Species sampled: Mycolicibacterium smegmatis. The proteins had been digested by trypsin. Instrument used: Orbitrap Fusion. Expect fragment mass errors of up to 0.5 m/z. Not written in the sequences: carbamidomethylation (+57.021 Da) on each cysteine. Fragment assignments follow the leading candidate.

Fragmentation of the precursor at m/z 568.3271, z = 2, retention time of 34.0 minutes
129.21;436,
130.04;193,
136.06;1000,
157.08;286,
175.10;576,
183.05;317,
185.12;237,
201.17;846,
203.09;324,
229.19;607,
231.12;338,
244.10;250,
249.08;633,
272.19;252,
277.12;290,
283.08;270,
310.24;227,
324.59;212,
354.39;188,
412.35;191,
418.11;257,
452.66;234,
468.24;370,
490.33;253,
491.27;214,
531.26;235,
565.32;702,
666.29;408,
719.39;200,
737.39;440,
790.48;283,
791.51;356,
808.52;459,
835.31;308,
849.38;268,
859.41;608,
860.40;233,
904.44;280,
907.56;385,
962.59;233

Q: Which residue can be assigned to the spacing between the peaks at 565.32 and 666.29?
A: The difference is 100.97, which corresponds to threonine (T), residue mass 101.05.

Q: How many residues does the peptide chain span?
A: Residue count: 11.

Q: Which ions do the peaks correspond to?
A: 175.10 [y1 +R] | 468.24 [y4 +PPV] | 565.32 [y5 +P] | 283.08 [y5 2+] | 666.29 [y6 +T] | 737.39 [y7 +A] | 808.52 [y8 +A] | 907.56 [y9 +V] | 229.19 [b2 +EV] | 157.08 [y1-H2O] | 719.39 [y7-H2O] | 790.48 [y8-H2O] | 310.24 [b3-H2O] | 201.17 [a2]

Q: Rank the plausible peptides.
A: EVVAATPPPVR [99%]

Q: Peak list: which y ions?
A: y1, y4, y5, y6, y7, y8 and y9.

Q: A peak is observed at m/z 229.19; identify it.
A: m/z 229.19 is due to b2, that is, the first 2 residues (EV), charge 1+.

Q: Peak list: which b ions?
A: b2.

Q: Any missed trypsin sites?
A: None were missed.